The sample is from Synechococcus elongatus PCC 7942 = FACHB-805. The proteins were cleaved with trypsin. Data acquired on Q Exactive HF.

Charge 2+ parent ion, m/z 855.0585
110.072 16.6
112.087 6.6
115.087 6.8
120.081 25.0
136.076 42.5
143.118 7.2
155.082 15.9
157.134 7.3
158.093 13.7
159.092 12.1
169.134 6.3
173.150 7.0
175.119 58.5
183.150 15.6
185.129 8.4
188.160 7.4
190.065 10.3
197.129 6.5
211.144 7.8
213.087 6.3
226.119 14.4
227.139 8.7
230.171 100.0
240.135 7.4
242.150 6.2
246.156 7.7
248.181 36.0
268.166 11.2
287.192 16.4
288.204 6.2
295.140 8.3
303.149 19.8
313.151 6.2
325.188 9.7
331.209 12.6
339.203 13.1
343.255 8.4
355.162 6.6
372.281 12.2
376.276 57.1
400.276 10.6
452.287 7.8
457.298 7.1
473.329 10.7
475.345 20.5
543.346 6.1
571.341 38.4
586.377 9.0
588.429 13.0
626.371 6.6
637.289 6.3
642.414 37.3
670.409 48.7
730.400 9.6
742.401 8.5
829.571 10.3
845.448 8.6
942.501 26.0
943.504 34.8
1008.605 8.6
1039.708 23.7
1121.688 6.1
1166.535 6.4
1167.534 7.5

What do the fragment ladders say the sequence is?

Precursor m/z 855.0585 at 2+ works out to 1708.102 Da neutral mass.

From the C-terminus, the y series, with water plus one proton (19.018) as its origin:
y1 376.276: +357.258 = K(+229.16)
y2 475.345: +99.069 = V
y3 588.429: +113.084 = L/I
y 829.571: +241.142 = a gap (could be L/I + Q, in either order)
y 1039.708: +210.137 = a gap (could be L/I + P, in either order)
MH+ exceeds the last y ion by 669.40, corresponding to unidentified residues

Take a proton (1.007) as the start and read the b series from the N-terminus:
b1 287.192: +286.185 = G with the terminal +229.16
b2 400.276: +113.084 = L/I
b3 457.298: +57.022 = G
b 571.341: +114.043 = maybe N, or G + G
b 670.409: +99.068 = V
b 1008.605: +338.196 = unidentified residues
b 1121.688: +113.083 = L/I
MH+ - H2O - last b ion: 569.41 = unidentified residues

Across the two ladders, b 1008.605 to the complement of y 829.571: 128.06 = a gap (could be Q, or A + G, in either order)

Putting the steps together: [TMT6plex]-GLG[114.043 Da]V[210.137 Da][128.06 Da]LLVK[TMT6plex]. This is not a full sequence. L = Leu or Ile.

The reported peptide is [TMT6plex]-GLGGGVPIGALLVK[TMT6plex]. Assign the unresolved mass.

114.043: GG, 114.043 by calculation
210.137: PI, 210.137 by calculation
128.06: GA, 128.059 by calculation
Total: 1708.102 Da calculated, 1708.102 Da from the precursor.

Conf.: 99%
Labelled peaks:
cleaved tag 230.171
internal IGA 242.150
internal PIG 268.166
b1 287.192
internal PIGA 339.203
a2 372.281
y1 376.276
b2 400.276
internal PIGAL 452.287
b3 457.298
y2 475.345
a5 543.346
b5 571.341
y3 588.429
a6 642.414
b6 670.409
y6 829.571
b10 1008.605
y8 1039.708
b11 1121.688